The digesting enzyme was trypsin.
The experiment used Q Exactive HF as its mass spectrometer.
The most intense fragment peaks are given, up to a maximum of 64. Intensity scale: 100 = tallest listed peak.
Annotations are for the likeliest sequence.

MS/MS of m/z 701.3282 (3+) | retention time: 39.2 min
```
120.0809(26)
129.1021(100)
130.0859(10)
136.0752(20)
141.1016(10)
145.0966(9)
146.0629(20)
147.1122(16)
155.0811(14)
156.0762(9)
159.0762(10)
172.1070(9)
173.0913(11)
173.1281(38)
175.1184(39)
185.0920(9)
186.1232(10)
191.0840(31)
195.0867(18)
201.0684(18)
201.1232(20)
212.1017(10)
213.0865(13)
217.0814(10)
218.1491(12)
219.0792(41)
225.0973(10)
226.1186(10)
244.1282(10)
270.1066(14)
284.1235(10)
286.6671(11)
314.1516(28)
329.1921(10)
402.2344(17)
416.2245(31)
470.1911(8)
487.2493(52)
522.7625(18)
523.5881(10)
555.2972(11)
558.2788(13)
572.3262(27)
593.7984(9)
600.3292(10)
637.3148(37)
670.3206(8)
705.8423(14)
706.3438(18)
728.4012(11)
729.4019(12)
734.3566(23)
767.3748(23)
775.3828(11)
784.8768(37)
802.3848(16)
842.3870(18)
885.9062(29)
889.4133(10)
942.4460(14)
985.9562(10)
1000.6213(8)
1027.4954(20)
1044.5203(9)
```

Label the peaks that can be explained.
175.1184 y1, 416.2245 y4, 572.3262 y5, 286.6671 y5^2, 1044.5203 y9, 522.7625 y9^2, 558.2788 y10^2, 593.7984 y11^2, 637.3148 y12^2, 705.8423 y13^2, 734.3566 y14^2, 784.8768 y15^2, 842.3870 y16^2, 885.9062 y17^2, 942.4460 y18^2, 985.9562 y19^2, 219.0792 b2, 555.2972 y5-NH3, 670.3206 y6-NH3, 767.3748 y7-NH3, 1027.4954 y9-NH3, 201.0684 b2-H2O, 314.1516 b3-H2O, 191.0840 a2, 155.0811 internal PG, 159.0762 internal TG, 173.1281 internal SL-CO, 185.0920 internal PD-CO, 195.0867 internal GH, 201.1232 internal SL, 213.0865 internal PD, 217.0814 internal DT, 225.0973 internal HS, 136.0752 immonium Y, 706.3438 y13^2+i

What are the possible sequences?
MSLSDTGHSAAPYPDRPGSR, 99%